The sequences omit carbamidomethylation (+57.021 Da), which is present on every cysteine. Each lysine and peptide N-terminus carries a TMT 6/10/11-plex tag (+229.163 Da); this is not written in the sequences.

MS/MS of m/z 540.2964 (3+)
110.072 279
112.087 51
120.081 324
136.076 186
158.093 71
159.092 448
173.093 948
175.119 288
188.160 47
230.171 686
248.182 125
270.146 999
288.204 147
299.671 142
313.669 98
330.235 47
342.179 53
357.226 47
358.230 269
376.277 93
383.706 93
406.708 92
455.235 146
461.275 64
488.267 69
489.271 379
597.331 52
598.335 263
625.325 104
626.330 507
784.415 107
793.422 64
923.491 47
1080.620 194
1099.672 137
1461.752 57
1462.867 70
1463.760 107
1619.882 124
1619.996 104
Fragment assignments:
y1	175.12
y1-NH3	158.09
R-NH3 immonium	112.09
F immonium	120.08
Y immonium	136.08
tag ion	230.17
Plausible peptides:
- FNFDNKYGR 0.60

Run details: Species sampled: Homo sapiens. Conditions of this sample: strain: iPSC line with NKX2-1 GFP and SFTPC tdTomato reporters; material: iPSC-derived alveolar epithelial type 2 cells; genotype: doxycycline-inducible KRAS G12D in AAVS1; extract: whole proteome; tmt mix: doxycycline vs vehicle. Proteolysis was carried out with trypsin. The spectra were recorded on Q Exactive HF-X. Multiply charged fragments may be listed at their singly charged m/z, since the data were charge-deconvoluted.